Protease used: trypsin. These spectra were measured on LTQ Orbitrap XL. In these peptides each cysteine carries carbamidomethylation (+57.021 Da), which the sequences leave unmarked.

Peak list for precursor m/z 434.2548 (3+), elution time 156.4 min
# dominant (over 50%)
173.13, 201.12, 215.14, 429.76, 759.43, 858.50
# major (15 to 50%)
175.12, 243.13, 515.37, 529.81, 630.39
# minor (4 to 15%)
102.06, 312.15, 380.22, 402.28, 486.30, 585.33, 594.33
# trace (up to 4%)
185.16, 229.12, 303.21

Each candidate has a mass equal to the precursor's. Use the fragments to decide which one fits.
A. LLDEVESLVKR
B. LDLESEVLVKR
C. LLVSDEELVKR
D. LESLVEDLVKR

LESLVEDLVKR, choice D.

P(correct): 99%
Explained peaks: 102.06 is Imm-E, 173.13 is int. SL-CO, 175.12 is y1, 201.12 is int. SL, 215.14 is a2, 229.12 is int. VE, 243.13 is b2, 303.21 is y2, 312.15 is b3-H2O, 380.22 is y6++, 402.28 is y3, 429.76 is y7++, 486.30 is y8++, 515.37 is y4, 529.81 is y9++, 585.33 is y10-H2O++, 594.33 is y10++, 630.39 is y5, 759.43 is y6, 858.50 is y7